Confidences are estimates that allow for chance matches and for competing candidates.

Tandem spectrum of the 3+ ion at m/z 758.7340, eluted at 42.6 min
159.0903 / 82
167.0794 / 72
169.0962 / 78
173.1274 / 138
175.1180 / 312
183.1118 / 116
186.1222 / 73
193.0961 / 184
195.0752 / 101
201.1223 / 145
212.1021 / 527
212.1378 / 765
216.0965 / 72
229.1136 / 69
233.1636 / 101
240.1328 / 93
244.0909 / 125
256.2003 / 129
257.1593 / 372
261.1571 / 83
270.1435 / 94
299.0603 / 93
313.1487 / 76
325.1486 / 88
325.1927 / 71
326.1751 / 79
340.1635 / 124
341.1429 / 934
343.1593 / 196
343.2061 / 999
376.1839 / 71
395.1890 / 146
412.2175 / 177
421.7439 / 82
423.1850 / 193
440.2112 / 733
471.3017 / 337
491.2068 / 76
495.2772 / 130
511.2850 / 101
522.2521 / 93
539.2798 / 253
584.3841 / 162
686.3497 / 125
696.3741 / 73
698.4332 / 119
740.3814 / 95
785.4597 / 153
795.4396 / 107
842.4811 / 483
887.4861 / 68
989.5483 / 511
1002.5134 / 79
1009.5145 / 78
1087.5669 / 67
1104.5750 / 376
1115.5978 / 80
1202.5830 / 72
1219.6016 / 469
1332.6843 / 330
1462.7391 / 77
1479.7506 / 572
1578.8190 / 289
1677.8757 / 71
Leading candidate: (+57.02)-AKPNEVVFLDDFGSNLKPAR
Confidence: fair
Neutral mass: 2273.180 Da
Peak annotations: 169.10 b3-17^2+, 175.12 y1, 212.10 int PN, 216.10 int NE-28, 233.16 int FL-28, 240.13 b2-17, 244.09 int NE, 257.16 b2, 261.16 int FL, 325.15 int NEV-18, 341.14 int PNE, 343.16 int NEV, 343.21 y3, 376.18 int FLD, 421.74 y8^2+, 440.21 int PNEV, 471.30 y4, 495.28 y9^2+, 539.28 int PNEVV, 584.38 y5, 686.35 int PNEVVF, 698.43 y6, 740.38 y13^2+, 785.46 y7, 795.44 b7, 842.48 y8, 989.55 y9, 1009.51 y18^2+, 1104.58 y10, 1202.58 y11-17, 1219.60 y11, 1332.68 y12, 1479.75 y13, 1578.82 y14, 1677.88 y15

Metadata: Recorded for this sample: genotype: wild type. Peptides were generated by digestion with trypsin. Spectra were acquired by HCD fragmentation.